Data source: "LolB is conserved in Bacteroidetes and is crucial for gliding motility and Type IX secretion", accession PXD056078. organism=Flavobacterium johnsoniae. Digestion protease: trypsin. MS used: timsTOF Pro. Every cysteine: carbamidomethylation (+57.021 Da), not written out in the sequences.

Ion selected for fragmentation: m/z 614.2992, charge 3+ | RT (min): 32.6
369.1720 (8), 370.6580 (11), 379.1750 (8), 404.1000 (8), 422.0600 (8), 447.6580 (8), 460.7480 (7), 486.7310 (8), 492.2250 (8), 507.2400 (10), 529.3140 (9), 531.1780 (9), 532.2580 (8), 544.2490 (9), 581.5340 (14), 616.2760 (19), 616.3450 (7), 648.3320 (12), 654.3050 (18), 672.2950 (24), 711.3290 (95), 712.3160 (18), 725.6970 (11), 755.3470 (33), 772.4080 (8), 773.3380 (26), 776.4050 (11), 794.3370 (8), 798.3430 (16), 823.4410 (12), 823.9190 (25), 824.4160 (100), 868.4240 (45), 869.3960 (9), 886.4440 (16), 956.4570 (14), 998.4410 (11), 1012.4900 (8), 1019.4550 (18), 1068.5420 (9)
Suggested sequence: SRGNEQTIMLGFSDGTK
Confidence: 0.99
Molecular formula: C76H125N23O28S
Calculated monoisotopic mass: 1839.8785 Da
From protein: Phosphoenolpyruvate carboxylase (SAMN05444388_11547, A0A1M5UYW8)
What each peak is: 507.2400 y5 | 544.2490 b5 | 654.3050 y6 | 672.2950 b6 | 711.3290 y7 | 755.3470 b7-H2O | 824.4160 y8 | 868.4240 b8-H2O | 869.3960 b8-NH3 | 886.4440 b8 | 1068.5420 y10